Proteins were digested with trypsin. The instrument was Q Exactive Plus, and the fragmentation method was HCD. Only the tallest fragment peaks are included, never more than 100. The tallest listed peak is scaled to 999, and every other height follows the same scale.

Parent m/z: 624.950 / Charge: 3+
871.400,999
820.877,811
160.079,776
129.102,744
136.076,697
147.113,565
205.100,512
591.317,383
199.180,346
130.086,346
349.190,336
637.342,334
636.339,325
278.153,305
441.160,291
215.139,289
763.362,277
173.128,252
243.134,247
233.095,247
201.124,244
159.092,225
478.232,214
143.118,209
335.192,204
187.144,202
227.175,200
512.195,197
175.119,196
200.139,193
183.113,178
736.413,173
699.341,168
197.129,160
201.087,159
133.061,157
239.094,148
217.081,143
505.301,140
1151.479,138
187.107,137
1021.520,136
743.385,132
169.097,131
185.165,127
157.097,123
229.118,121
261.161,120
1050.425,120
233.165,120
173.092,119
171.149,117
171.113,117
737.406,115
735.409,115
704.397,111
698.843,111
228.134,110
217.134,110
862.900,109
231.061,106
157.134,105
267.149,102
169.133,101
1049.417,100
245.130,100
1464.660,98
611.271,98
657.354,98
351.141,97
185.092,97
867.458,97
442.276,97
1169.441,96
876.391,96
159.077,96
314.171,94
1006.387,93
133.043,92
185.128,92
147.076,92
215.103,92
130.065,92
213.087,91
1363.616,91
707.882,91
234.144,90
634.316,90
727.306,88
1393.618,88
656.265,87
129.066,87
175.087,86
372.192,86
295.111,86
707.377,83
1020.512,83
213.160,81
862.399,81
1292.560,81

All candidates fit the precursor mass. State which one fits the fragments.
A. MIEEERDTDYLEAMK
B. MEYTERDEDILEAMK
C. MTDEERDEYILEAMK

Answer: C, MTDEERDEYILEAMK.

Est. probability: 99%
Peak assignments: 129.102 is y1-18; 130.086 is y1-17; 136.076 is immonium Y; 147.113 is y1; 205.100 is a2; 233.095 is b2; 278.153 is y2; 314.171 is internal LEA; 349.190 is y3; 478.232 is y4; 591.317 is y5; 634.316 is y10^2; 698.843 is y11^2; 699.341 is y11^2 iso1; 704.397 is y6; 763.362 is y12^2; 820.877 is y13^2; 862.399 is y14-18^2; 862.900 is y14-18^2 iso1; 867.458 is y7; 871.400 is y14^2; 1169.441 is b9